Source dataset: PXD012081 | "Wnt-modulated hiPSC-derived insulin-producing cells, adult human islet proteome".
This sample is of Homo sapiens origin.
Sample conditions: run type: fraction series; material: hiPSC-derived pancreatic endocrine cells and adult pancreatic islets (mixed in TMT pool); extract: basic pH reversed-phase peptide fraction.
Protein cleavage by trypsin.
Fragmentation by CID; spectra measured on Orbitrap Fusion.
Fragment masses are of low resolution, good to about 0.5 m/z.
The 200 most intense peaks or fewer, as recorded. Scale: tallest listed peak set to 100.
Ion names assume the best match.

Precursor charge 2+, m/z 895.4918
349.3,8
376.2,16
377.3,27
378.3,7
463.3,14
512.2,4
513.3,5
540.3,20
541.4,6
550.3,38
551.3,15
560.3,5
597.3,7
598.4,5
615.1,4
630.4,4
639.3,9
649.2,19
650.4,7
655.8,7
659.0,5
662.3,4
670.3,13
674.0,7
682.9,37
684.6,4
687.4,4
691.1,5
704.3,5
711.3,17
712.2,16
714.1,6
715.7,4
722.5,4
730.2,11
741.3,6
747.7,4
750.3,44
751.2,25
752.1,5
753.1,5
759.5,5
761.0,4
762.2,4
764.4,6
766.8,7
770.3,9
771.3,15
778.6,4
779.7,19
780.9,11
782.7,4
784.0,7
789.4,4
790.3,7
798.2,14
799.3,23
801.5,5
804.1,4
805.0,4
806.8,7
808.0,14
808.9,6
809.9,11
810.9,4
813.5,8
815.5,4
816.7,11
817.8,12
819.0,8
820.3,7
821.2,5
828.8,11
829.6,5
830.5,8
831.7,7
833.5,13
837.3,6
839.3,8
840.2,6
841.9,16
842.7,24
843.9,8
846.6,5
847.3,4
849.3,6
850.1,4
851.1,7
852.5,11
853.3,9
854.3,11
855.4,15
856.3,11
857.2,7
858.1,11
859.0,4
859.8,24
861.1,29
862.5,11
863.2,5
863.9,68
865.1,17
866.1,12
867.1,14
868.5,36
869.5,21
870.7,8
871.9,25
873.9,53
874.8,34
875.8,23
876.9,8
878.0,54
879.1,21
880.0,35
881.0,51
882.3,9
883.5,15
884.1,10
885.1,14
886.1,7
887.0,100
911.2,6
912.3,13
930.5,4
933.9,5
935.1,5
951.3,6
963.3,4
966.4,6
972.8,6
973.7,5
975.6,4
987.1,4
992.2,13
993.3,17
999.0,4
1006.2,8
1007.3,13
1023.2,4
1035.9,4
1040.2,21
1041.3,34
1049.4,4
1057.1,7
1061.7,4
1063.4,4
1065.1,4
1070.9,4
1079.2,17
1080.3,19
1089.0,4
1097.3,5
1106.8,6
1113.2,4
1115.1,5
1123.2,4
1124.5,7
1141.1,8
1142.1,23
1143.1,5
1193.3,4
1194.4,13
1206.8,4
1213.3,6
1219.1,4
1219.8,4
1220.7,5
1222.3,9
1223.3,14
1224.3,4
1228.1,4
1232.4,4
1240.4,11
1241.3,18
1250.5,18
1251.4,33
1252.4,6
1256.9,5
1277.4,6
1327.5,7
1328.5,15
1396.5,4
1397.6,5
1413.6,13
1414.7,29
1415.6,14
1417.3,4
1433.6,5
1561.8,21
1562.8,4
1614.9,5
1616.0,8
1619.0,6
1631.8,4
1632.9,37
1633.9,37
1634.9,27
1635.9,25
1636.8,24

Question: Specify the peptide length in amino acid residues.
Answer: A total of 12 residues.

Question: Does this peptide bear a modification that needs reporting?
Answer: Yes. Modification(s): a TMT 6/10/11-plex tag on the N-terminus and a TMT 6/10/11-plex tag on K12.

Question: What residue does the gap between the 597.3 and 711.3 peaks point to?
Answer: Subtraction gives 114.0, which matches the residue mass of asparagine (N) (114.0).

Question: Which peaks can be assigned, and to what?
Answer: y5 at 750.3, y3 at 550.3, b11 at 1414.7, b1 at 377.3, y5 iso1 at 751.2, b2 at 540.3, y4 at 649.2, y10 at 1250.5, b4 at 711.3, y1 at 376.2, a6 at 883.5, y3 iso1 at 551.3, y2 at 463.3, b11 iso1 at 1415.6, y11 at 1413.6, b8-NH3 at 1124.5, b3 at 597.3, y4 iso1 at 650.4, b1 iso1 at 378.3, b2 iso1 at 541.4, b11-NH3 at 1397.6, a2 at 512.2

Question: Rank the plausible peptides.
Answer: (tmt)-FYGNSLETVSSK(tmt) (0.99)